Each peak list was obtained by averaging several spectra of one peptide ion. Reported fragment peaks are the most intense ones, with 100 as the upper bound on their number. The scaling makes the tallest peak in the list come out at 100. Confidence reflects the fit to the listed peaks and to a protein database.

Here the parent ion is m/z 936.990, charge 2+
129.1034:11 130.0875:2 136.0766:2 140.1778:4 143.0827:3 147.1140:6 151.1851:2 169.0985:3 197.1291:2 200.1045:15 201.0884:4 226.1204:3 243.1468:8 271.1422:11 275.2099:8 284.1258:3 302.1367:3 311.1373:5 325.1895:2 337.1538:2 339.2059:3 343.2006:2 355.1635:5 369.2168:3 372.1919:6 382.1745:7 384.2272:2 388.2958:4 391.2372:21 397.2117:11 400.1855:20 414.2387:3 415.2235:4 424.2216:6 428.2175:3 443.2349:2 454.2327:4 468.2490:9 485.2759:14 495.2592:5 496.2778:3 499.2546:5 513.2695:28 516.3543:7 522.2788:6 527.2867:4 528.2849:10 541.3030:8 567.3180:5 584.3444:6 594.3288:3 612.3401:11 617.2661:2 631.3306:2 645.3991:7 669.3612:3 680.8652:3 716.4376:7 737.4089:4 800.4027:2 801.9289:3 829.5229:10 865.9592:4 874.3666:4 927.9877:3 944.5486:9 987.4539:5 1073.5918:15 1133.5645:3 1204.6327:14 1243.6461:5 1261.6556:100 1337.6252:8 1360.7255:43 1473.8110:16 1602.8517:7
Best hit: AAGAELVGMEDLAEQIKK
Conf.: 99%
Mods: none; Theoretical neutral mass: 1871.9663 Da; Cleavages seen: 16 of 17; Order not fixed by the main ion series: none
Interpreted peaks: y1-H2O 129.1034, y1-NH3 130.0875, b2 143.0827, y1 147.1140, b3 200.1045, int. AE 201.0884, a4 243.1468, b4 271.1422, y2 275.2099, a5 372.1919, b5-H2O 382.1745, y3 388.2958, b5 400.1855, a6 485.2759, b6-H2O 495.2592, b6 513.2695, y4 516.3543, a7 584.3444, b7-H2O 594.3288, b7 612.3401, y11++ 631.3306, y5 645.3991, b8 669.3612, y12++ 680.8652, y6 716.4376, y13++ 737.4089, b9 800.4027, y14++ 801.9289, y7 829.5229, y16++ 865.9592, p-H2O++ 927.9877, y8 944.5486, y9 1073.5918, y10 1204.6327, y11-H2O 1243.6461, y11 1261.6556, y12 1360.7255, y13 1473.8110, y14 1602.8517

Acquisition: The sample under study is from Escherichia coli. The fragments were produced by HCD.